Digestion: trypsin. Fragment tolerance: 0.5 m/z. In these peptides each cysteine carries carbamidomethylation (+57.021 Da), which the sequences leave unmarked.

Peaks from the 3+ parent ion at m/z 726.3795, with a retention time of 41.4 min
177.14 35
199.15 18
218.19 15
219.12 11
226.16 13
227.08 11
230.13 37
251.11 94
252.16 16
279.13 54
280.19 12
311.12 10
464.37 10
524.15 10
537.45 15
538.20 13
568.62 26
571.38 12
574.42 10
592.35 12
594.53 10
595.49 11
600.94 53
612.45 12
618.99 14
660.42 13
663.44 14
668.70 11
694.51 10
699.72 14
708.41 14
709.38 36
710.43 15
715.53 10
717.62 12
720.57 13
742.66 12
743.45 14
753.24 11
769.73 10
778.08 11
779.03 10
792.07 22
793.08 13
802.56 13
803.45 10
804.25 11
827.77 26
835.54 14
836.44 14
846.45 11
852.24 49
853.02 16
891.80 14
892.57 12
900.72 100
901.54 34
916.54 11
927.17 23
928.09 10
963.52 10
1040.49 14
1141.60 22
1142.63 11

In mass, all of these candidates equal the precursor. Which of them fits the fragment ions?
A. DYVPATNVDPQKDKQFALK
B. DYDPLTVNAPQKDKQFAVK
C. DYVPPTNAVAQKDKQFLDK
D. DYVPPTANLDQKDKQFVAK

D. The b and y ion matches total 4 for A, 10 for B, 8 for C and 14 for D.

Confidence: 99%
Fragment ions: 218.19 [y2], 251.11 [a2], 279.13 [b2], 464.37 [y4], 568.62 [y15+++], 574.42 [y5-H2O], 592.35 [y5], 600.94 [y16+++], 660.42 [y11++], 717.62 [y12++], 753.24 [y13++], 835.54 [y7], 852.24 [y15++], 900.72 [y16++], 963.52 [y8]